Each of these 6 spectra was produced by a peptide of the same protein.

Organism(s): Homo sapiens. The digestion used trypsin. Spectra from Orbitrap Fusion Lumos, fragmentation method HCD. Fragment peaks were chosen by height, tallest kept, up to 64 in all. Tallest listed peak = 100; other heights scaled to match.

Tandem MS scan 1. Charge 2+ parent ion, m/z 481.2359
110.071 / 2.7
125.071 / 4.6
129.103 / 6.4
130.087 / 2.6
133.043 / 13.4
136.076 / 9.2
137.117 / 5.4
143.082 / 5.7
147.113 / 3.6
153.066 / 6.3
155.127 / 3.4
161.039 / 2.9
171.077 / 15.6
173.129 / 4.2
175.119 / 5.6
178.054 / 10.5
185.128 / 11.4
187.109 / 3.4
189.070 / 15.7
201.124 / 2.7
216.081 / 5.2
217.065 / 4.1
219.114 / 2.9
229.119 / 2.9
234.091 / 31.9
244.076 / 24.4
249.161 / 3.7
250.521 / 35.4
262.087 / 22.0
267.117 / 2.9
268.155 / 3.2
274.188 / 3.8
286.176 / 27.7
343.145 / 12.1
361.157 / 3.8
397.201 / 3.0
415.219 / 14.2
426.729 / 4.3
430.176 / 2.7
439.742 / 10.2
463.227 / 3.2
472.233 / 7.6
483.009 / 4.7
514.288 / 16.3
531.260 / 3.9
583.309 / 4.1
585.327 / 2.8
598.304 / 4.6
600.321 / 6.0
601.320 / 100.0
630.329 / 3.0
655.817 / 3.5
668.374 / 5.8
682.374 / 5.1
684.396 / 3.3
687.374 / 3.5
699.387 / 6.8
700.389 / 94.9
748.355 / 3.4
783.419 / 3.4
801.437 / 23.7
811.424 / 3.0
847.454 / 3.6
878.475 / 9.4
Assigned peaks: 601.320 [y5], 700.389 [y6], 234.091 [a2], 286.176 [y2], 244.076 [b2-H2O], 801.437 [y7], 262.087 [b2], 514.288 [y4], 415.219 [y3], 133.043 [a1], 343.145 [b3-H2O], 185.128 [y1], 472.233 [prec-H2O^2], 682.374 [y6-H2O], 173.129 [int TV-CO], 583.309 [y5-H2O], 361.157 [b3], 187.109 [int VS], 783.419 [y7-H2O], 229.119 [int VE], 201.124 [int TV], 430.176 [b4-H2O]
Candidate peptides: {"C(cam)TVSVETR(+10)": "99%"}

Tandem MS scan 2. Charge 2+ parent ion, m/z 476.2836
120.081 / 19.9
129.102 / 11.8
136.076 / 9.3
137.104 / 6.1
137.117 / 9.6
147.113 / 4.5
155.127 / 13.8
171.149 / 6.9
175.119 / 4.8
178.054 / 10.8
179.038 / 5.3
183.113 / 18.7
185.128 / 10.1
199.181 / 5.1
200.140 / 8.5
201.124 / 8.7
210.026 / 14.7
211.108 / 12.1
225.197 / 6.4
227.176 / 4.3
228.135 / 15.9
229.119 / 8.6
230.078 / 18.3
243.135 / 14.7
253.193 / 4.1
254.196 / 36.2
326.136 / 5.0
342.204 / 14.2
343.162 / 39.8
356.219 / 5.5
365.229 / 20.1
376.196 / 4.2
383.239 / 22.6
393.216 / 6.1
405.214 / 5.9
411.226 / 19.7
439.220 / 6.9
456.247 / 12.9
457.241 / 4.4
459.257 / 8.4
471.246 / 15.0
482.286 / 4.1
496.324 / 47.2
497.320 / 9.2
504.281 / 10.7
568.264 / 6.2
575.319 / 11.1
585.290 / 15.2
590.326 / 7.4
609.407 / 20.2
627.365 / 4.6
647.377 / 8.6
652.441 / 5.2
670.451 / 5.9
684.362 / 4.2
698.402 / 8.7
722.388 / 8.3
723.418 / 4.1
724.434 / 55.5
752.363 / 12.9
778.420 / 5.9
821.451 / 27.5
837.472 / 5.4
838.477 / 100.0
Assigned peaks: 838.477 [y7], 724.434 [y6], 496.324 [y4], 343.162 [b3], 254.196 [y2], 821.451 [y7-NH3], 383.239 [y3], 609.407 [y5], 365.229 [y3-H2O], 411.226 [y7-NH3^2], 230.078 [int ND], 228.135 [b2], 471.246 [int DIIE], 243.135 [int IE], 342.204 [int DII], 155.127 [y1], 456.247 [b4], 211.108 [b2-NH3], 137.117 [y1-H2O], 201.124 [int DI-CO], 229.119 [int DI], 200.140 [a2], 439.220 [b4-NH3], 356.219 [int IIE], 199.181 [int II-CO], 326.136 [b3-NH3], 227.176 [int II]
Candidate peptides: {"INDIIEVK(+8)": "99%"}

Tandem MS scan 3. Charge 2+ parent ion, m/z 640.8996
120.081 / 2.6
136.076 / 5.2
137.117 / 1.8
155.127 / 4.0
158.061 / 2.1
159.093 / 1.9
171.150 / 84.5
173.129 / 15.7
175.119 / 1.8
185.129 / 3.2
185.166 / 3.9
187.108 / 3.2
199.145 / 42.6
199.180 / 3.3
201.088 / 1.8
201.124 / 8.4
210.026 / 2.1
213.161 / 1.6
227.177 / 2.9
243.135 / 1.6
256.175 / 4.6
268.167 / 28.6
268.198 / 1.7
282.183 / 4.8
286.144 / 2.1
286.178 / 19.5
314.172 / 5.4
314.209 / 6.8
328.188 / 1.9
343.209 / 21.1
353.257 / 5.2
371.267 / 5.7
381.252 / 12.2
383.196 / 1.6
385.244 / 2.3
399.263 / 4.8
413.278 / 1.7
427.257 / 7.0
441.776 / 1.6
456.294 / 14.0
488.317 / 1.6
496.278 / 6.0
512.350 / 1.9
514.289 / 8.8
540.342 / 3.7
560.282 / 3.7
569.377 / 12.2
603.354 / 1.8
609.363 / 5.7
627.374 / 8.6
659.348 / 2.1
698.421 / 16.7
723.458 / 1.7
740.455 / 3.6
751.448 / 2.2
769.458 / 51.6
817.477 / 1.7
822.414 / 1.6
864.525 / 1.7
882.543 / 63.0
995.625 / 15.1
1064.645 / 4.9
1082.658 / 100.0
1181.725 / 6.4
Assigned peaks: 1082.658 [y10], 171.150 [a2], 882.543 [y8], 769.458 [y7], 199.145 [b2], 268.167 [b3-H2O], 343.209 [y3], 286.178 [b3], 698.421 [y6], 173.129 [int SI-CO], 995.625 [y9], 456.294 [y4], 569.377 [y5], 381.252 [b4-H2O], 201.124 [int SI], 427.257 [int IIAE], 314.209 [int SII], 1181.725 [y11], 371.267 [a4], 314.172 [int IAE], 1064.645 [y10-H2O], 399.263 [b4], 256.175 [y2], 155.127 [y1], 199.180 [int II-CO], 185.129 [int IA], 187.108 [int VS], 227.177 [int II], 385.244 [int SIIA], 751.448 [y7-H2O], 512.350 [b5], 201.088 [int AE], 137.117 [y1-H2O], 864.525 [y8-H2O], 413.278 [int VSII], 243.135 [int EL], 441.776 [y8^2]
Candidate peptides: {"VVSIIAELLSTK(+8)": "99%"}

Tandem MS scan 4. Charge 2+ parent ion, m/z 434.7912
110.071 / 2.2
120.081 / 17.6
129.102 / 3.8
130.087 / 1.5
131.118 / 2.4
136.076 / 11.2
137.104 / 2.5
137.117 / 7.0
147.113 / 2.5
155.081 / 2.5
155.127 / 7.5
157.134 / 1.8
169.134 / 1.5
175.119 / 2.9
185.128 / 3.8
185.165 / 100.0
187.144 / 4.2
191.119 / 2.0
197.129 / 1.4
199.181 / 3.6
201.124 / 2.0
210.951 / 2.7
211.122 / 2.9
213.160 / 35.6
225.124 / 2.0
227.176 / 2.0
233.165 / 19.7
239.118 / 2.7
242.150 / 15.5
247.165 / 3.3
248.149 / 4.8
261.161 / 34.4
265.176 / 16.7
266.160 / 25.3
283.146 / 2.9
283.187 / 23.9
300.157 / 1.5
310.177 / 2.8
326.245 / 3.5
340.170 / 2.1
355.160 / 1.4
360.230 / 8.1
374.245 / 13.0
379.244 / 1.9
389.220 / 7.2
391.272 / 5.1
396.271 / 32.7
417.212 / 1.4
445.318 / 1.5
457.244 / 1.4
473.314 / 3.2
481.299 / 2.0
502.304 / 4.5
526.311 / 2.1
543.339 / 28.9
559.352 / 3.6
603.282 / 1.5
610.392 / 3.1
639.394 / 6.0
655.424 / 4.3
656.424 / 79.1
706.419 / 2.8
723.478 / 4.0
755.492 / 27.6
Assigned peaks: 185.165 [a2], 656.424 [y5], 213.160 [b2], 261.161 [int LF], 396.271 [y3], 543.339 [y4], 755.492 [y6], 266.160 [y2-NH3], 283.187 [y2], 233.165 [int LF-CO], 120.081 [imm F], 265.176 [y2-H2O], 242.150 [int LQ], 374.245 [int LFL], 360.230 [int VLF], 155.127 [y1], 389.220 [int FLQ], 137.117 [y1-H2O], 639.394 [y5-NH3], 502.304 [int LFLQ], 326.245 [b3], 473.314 [b4], 526.311 [y4-NH3], 379.244 [y3-NH3], 445.318 [a4]
Candidate peptides: {"IVLFLQK(+8)": "99%"}

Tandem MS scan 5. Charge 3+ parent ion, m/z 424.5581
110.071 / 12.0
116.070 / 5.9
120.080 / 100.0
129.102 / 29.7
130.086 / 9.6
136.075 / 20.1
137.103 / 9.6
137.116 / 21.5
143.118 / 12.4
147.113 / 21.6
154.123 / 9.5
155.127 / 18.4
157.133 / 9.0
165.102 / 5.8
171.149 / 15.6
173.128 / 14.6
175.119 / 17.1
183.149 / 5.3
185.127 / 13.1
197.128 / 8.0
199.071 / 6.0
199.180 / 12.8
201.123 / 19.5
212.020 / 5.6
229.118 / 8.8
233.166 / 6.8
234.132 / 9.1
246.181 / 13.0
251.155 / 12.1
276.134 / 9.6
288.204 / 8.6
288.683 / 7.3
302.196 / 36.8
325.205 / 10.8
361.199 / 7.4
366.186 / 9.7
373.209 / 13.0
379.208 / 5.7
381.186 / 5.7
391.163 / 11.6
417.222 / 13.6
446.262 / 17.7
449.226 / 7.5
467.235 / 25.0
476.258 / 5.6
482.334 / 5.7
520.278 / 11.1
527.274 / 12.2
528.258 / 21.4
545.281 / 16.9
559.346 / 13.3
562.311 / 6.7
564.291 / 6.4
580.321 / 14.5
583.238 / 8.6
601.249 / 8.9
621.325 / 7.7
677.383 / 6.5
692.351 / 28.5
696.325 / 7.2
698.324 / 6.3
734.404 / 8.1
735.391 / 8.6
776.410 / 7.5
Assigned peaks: 120.080 [imm F], 302.196 [y2], 692.351 [y5], 467.235 [b4], 137.116 [y1-H2O], 528.258 [y4-NH3], 155.127 [y1], 545.281 [y4], 580.321 [b5], 417.222 [y3], 527.274 [y4-H2O], 251.155 [b2], 391.163 [int FQD], 366.186 [b3], 234.132 [b2-NH3], 449.226 [b4-H2O], 562.311 [b5-H2O]
Candidate peptides: {"NK(+8)DTLFQDFK(+8)": "99%"}

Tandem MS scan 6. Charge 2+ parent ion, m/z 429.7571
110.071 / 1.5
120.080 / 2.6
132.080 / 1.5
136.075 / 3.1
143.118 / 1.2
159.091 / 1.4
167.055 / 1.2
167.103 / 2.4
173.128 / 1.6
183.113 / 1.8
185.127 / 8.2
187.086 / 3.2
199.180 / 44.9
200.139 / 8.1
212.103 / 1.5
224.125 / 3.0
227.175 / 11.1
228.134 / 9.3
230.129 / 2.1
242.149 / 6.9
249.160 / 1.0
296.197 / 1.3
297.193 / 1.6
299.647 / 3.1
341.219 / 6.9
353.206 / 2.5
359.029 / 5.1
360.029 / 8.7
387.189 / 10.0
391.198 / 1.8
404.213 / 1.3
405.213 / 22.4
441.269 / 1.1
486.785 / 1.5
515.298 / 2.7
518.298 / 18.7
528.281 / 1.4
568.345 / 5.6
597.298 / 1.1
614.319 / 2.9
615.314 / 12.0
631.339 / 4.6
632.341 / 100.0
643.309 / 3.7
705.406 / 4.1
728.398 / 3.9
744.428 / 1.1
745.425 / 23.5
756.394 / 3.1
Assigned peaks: 632.341 [y5], 199.180 [a2], 745.425 [y6], 405.213 [y3], 518.298 [y4], 615.314 [y5-NH3], 227.175 [b2], 228.134 [int LN], 185.127 [y1], 200.139 [int LN-CO], 242.149 [y2], 341.219 [b3], 728.398 [y6-NH3], 136.075 [imm Y], 391.198 [int NIY]
Candidate peptides: {"LLNIYGR(+10)": "99%"}

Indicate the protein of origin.
Unconventional myosin-Id (MYO1D, O94832).

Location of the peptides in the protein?
LLNIYGR (54-60), VVSIIAELLSTK (296-307), INDIIEVK (359-366), NKDTLFQDFK (523-532), IVLFLQK (701-707), CTVSVETR (977-984).

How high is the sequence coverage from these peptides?
Of 1006 residues, they cover 52 (5%).